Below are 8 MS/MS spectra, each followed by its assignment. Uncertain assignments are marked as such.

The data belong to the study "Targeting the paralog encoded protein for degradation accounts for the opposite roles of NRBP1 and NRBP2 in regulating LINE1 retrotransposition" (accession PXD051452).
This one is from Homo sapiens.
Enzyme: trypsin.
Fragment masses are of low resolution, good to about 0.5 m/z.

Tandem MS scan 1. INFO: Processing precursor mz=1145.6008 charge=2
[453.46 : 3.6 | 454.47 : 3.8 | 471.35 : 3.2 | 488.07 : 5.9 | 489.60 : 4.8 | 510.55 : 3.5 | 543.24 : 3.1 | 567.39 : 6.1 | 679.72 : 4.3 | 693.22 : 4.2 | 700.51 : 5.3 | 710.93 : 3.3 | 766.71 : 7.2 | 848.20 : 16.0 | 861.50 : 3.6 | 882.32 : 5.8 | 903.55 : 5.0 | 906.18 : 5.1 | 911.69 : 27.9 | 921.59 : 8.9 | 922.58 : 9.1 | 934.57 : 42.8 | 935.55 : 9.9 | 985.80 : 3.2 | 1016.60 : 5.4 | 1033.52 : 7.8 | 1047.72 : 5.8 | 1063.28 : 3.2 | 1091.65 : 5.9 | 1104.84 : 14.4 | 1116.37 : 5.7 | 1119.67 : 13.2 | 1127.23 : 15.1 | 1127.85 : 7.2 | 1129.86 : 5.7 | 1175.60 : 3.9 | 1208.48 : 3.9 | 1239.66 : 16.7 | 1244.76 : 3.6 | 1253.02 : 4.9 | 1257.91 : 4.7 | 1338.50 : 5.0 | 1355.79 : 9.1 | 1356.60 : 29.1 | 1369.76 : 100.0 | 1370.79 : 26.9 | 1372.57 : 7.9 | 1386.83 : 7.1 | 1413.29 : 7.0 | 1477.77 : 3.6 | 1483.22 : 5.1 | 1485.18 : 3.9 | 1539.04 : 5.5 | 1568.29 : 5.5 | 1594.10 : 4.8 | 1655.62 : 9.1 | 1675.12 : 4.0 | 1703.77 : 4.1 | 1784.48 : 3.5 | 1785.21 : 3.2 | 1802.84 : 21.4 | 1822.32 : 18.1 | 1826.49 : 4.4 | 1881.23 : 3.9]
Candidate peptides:
  (ac)-ESPIPIEIPPAAVPSYVPESR (highly likely)
Calculated monoisotopic mass: 2289.1893 Da | Backbone bonds with an ion: 8 of 20 | Stretches of unproven order: E1-I4, P5-I8, P14-Y16, P18-R21
Annotated peaks:
m/z 471.35: y4-NH3
m/z 903.55: b8-H2O
m/z 911.69: y17(2+)
m/z 921.59: b8
m/z 934.57: y8
m/z 935.55: y8 13C
m/z 1033.52: y9
m/z 1104.84: y10
m/z 1175.60: y11
m/z 1239.66: b12-H2O
m/z 1257.91: b12
m/z 1356.60: b13
m/z 1369.76: y13
m/z 1370.79: y13 13C
m/z 1703.77: b16
m/z 1785.21: b17-H2O
m/z 1802.84: b17
m/z 1822.32: y17

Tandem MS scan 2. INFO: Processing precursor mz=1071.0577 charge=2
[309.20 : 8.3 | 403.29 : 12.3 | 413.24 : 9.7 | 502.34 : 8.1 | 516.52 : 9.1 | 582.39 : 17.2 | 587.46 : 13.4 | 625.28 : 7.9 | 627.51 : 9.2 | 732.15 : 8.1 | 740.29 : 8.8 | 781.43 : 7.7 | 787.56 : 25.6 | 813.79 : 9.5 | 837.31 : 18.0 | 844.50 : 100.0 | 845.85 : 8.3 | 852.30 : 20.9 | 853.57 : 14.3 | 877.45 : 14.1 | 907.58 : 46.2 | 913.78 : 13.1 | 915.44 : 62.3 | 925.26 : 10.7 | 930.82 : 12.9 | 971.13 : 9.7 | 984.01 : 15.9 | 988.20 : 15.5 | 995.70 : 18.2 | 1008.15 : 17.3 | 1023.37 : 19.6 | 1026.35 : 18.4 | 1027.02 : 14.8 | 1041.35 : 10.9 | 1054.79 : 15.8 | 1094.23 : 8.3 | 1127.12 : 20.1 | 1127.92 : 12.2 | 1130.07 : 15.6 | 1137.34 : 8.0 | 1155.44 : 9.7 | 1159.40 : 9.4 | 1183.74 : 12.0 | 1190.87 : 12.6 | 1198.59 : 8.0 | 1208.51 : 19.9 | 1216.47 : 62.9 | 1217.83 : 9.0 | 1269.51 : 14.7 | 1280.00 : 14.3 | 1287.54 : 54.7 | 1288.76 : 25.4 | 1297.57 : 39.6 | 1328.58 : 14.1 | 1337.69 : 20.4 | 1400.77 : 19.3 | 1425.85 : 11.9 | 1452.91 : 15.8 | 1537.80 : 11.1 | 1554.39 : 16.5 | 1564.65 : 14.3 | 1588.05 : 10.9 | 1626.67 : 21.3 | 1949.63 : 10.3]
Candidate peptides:
  ALINADE(me)LASDVAGAEALLDR (more likely than not)
  ALINAD(me)ELASDVAGAEALLDR (less likely)
Localization is not certain.
Annotated peaks (best match):
m/z 403.29: y3
m/z 587.46: y5
m/z 787.56: y7
m/z 837.31: b8-NH3
m/z 844.50: y8
m/z 907.58: b9-H2O
m/z 915.44: y9
m/z 925.26: b9
m/z 1198.59: y12-H2O or a12
m/z 1208.51: b12-H2O
m/z 1216.47: y12
m/z 1269.51: y13-H2O or a13
m/z 1287.54: y13
m/z 1297.57: b13
m/z 1337.69: b14-NH3
m/z 1400.77: y14
m/z 1425.85: b15
m/z 1537.80: b16-NH3

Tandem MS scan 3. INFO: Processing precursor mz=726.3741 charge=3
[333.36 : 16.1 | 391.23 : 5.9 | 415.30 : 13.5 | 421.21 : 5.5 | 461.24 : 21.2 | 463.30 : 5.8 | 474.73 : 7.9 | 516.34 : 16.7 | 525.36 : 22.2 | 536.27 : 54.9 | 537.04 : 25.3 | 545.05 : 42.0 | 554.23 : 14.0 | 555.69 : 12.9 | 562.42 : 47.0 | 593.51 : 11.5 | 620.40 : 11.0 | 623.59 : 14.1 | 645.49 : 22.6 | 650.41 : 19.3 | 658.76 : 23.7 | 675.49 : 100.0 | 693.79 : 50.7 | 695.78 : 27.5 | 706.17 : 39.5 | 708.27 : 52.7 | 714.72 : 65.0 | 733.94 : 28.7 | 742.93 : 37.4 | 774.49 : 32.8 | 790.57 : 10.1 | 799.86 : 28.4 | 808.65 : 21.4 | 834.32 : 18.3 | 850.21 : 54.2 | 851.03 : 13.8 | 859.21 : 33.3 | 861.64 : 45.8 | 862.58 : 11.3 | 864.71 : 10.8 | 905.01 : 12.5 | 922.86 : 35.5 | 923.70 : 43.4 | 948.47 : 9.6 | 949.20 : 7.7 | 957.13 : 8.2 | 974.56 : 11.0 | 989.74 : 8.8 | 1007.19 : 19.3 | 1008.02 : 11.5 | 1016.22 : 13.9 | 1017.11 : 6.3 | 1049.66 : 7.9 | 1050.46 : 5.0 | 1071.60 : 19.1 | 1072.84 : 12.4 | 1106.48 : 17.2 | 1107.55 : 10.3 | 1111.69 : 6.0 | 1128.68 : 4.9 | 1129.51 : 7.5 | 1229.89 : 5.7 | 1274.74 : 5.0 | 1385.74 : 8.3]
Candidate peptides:
  REEE(me)EFNTGPLSVLTQSVK (less likely)
  REEEE(me)FNTGPLSVLTQSVK (less likely)
  REE(me)EEFNTGPLSVLTQSVK (less likely)
  RE(me)EEEFNTGPLSVLTQSVK (less likely)
Localization is not certain.
Annotated peaks (best match):
m/z 333.36: y3
m/z 415.30: b3
m/z 461.24: y4
m/z 474.73: b7(2+)
m/z 525.36: b8(2+)
m/z 536.27: y10(2+)
m/z 545.05: b9-H2O(2+)
m/z 554.23: b9(2+)
m/z 562.42: y5
m/z 593.51: b10-H2O(2+)
m/z 658.76: b11(2+)
m/z 675.49: y6
m/z 742.93: b13-H2O(2+)
m/z 774.49: y7
m/z 808.65: b14(2+)
m/z 834.32: b6
m/z 850.21: b15-H2O(2+)
m/z 859.21: b15(2+)
m/z 861.64: y8
m/z 862.58: y8 13C
m/z 922.86: b16(2+)
m/z 948.47: b7
m/z 974.56: y9
m/z 1007.19: b18-H2O(2+)
m/z 1016.22: b18(2+)
m/z 1049.66: b8
m/z 1050.46: b8 13C
m/z 1071.60: y10
m/z 1106.48: b9
m/z 1107.55: b9 13C
m/z 1111.69: y11-NH3
m/z 1128.68: y11
m/z 1229.89: y12
m/z 1385.74: b12-H2O

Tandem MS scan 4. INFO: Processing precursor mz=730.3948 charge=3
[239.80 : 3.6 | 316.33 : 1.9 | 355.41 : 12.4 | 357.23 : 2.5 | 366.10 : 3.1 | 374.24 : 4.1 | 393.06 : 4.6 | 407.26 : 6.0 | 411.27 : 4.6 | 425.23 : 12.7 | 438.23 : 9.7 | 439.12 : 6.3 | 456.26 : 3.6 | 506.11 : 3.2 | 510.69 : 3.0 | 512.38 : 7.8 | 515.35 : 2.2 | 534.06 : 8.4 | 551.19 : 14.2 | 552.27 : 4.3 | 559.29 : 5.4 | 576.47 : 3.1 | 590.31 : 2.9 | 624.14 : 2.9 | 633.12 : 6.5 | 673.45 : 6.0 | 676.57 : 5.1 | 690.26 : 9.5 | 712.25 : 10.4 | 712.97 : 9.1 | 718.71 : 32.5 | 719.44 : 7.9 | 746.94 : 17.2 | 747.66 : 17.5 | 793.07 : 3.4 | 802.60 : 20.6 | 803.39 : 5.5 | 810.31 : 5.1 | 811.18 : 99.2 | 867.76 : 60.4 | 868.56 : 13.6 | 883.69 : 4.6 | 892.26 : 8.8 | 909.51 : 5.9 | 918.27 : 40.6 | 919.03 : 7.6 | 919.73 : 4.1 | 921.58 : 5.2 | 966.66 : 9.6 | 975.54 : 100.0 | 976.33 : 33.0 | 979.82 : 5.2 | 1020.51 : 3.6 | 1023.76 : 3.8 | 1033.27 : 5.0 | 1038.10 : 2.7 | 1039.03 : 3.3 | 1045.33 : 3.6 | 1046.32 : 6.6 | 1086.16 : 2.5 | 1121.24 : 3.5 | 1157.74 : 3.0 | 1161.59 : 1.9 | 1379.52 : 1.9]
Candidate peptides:
  (+26)-VNDTIQIDLETGKITDFIK (more likely than not)
Annotated peaks:
m/z 355.41: b3
m/z 407.26: y3
m/z 438.23: b4-H2O
m/z 456.26: b4
m/z 551.19: b5-H2O
m/z 576.47: y10(2+)
m/z 633.12: y11(2+)
m/z 690.26: y12(2+)
m/z 718.71: b13-H2O(2+)
m/z 719.44: y6-NH3
m/z 746.94: y13(2+)
m/z 810.31: b7
m/z 811.18: y14(2+)
m/z 867.76: y15(2+)
m/z 892.26: b16(2+)
m/z 918.27: y16(2+)
m/z 921.58: y8
m/z 966.66: y17-H2O(2+)
m/z 975.54: y17(2+)
m/z 1020.51: b9-H2O

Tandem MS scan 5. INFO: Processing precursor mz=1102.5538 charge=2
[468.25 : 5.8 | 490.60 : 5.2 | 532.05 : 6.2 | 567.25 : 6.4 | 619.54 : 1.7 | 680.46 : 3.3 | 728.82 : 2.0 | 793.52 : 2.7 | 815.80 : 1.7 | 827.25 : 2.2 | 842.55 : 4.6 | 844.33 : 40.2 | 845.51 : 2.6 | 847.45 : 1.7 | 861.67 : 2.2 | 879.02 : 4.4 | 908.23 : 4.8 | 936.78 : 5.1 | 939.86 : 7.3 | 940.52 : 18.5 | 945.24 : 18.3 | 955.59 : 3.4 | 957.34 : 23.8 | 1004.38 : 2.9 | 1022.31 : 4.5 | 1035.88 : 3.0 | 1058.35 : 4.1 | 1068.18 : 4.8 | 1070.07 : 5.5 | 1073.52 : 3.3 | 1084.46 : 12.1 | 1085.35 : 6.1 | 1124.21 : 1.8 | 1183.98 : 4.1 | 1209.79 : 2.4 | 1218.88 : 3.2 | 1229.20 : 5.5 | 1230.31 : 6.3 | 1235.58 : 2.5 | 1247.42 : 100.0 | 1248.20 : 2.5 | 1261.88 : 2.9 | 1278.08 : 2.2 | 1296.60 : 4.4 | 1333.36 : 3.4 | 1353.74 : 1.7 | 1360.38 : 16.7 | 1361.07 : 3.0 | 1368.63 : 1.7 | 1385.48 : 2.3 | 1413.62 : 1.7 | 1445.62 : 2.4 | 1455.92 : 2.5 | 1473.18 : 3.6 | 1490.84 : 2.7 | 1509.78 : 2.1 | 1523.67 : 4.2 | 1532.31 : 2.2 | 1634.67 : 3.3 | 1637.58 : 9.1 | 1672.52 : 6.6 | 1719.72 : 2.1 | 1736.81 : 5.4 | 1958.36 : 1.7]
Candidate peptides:
  (+26)-TNLIVNYLPQNM(ox)TQDELR (less likely)
Annotated peaks:
m/z 468.25: b4
m/z 532.05: y4
m/z 567.25: b5
m/z 827.25: b7-NH3
m/z 844.33: b7
m/z 845.51: b7 13C
m/z 908.23: y7
m/z 940.52: b8-NH3
m/z 957.34: b8
m/z 1004.38: y8-H2O
m/z 1022.31: y8
m/z 1230.31: y10-NH3
m/z 1247.42: y10
m/z 1296.60: b11
m/z 1360.38: y11
m/z 1523.67: y12
m/z 1637.58: y13
m/z 1719.72: y14-NH3
m/z 1736.81: y14

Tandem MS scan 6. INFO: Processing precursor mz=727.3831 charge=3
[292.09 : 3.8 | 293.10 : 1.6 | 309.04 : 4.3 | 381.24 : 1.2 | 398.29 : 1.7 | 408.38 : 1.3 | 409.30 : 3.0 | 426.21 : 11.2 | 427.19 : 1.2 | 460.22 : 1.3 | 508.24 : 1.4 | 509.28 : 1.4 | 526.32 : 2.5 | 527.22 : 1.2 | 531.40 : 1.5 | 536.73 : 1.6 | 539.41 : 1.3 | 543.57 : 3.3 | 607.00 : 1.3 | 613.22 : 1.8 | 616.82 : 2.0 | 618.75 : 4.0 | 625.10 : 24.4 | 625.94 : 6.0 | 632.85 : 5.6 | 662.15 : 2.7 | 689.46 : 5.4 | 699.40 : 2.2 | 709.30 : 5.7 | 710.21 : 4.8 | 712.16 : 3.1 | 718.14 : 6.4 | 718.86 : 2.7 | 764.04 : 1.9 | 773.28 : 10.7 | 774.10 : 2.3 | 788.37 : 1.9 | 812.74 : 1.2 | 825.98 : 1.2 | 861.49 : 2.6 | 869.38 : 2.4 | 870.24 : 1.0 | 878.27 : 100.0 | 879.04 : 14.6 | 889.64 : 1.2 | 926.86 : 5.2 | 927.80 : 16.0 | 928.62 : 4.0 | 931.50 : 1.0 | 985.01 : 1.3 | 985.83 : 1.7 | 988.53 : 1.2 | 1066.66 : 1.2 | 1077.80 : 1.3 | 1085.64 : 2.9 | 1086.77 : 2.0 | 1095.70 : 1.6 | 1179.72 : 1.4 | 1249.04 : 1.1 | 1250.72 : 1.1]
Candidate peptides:
  NPDVPLPSKFPGE(me)VGTAGEVR (highly likely)
Calculated monoisotopic mass: 2179.1273 Da | Backbone bonds with an ion: 6 of 20 | Stretches of unproven order: N1-D3, P5-L6, P7-F10, P11-G12, E13-V14, G15-R21
Annotated peaks:
m/z 309.04: b3-H2O
m/z 409.30: b4-NH3
m/z 426.21: b4
m/z 427.19: b4 13C
m/z 543.57: y11(2+)
m/z 625.10: b12(2+)
m/z 689.46: y7
m/z 773.28: y15(2+)
m/z 878.27: y17(2+)
m/z 927.80: y18(2+)
m/z 1085.64: y11
m/z 1086.77: y11 13C

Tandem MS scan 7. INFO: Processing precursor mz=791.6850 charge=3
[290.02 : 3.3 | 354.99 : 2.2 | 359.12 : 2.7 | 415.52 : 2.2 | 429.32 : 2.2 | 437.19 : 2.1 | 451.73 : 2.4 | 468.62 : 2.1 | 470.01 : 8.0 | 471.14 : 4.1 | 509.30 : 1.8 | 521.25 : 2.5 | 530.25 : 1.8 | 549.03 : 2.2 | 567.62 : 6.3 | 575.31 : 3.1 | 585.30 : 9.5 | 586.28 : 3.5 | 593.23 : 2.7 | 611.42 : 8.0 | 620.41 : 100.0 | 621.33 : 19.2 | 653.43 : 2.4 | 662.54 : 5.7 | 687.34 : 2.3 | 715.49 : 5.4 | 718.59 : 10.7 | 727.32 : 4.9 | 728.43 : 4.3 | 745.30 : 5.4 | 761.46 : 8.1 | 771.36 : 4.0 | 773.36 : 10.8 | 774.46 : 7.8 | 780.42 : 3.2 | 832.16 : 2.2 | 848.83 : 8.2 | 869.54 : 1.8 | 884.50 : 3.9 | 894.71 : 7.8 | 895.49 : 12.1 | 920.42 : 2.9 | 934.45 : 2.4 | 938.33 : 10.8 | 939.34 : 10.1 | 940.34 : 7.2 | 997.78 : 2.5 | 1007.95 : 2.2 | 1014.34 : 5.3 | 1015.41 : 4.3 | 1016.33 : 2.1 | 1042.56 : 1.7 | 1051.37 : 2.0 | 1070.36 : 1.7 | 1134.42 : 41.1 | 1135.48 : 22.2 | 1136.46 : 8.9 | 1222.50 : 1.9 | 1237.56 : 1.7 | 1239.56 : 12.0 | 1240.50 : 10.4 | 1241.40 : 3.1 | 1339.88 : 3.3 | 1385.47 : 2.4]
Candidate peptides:
  RM(ox)EDEGGFPVPQENGQ(deam)PESPR (about even)
  RM(ox)EDEGGFPVPQEN(deam)GQPESPR (less likely)
  RM(ox)EDEGGFPVPQ(deam)ENGQPESPR (less likely)
Localization is not certain.
Annotated peaks (best match):
m/z 359.12: y3
m/z 470.01: b8(2+)
m/z 567.62: b10(2+)
m/z 585.30: y5
m/z 586.28: y5 13C
m/z 620.41: y11(2+)
m/z 718.59: y13(2+)
m/z 771.36: y7
m/z 773.36: b7-H2O
m/z 848.83: y16(2+)
m/z 920.42: b8-H2O
m/z 934.45: b17-H2O(2+)
m/z 938.33: b8
m/z 1007.95: b18(2+)
m/z 1014.34: y9
m/z 1015.41: y9 13C
m/z 1051.37: b19(2+)
m/z 1134.42: b10
m/z 1135.48: b10 13C
m/z 1239.56: y11
m/z 1240.50: y11 13C

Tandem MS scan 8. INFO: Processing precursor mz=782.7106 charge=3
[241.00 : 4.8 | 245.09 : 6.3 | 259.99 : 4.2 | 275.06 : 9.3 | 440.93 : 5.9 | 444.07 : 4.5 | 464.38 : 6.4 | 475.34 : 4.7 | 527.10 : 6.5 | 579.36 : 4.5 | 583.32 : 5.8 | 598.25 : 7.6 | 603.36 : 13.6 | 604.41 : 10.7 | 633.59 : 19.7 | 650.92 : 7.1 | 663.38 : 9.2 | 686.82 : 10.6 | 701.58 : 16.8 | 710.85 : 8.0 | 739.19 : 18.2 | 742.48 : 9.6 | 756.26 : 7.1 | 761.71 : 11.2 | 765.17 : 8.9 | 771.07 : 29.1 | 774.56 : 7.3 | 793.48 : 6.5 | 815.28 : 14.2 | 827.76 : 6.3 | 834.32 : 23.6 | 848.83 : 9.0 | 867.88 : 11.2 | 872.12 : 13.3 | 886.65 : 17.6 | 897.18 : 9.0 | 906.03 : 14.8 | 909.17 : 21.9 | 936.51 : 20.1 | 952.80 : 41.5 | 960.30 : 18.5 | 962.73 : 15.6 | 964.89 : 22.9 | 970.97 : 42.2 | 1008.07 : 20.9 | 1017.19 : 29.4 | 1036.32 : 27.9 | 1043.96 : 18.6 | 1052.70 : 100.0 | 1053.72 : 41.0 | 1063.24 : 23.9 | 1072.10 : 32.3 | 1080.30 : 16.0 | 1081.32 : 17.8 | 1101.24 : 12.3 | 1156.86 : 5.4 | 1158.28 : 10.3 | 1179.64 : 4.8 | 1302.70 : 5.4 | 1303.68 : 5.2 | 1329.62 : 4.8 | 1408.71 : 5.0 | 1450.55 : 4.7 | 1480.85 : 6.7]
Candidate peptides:
  (ac)-AEAESM(ox)YQIKYEELQSLAGK (more likely than not)
Annotated peaks:
m/z 275.06: y3
m/z 475.34: y5
m/z 603.36: y6
m/z 633.59: y11(2+)
m/z 686.82: b11(2+)
m/z 742.48: b12-H2O(2+)
m/z 909.17: y15(2+)
m/z 936.51: b15(2+)
m/z 952.80: y16(2+)
m/z 970.97: b16-H2O(2+)
m/z 1008.07: y17-H2O(2+)
m/z 1017.19: y17(2+)
m/z 1036.32: b17(2+)
m/z 1052.70: y18(2+)
m/z 1063.24: b18-H2O(2+) or b9-H2O
m/z 1072.10: b18(2+)
m/z 1081.32: b9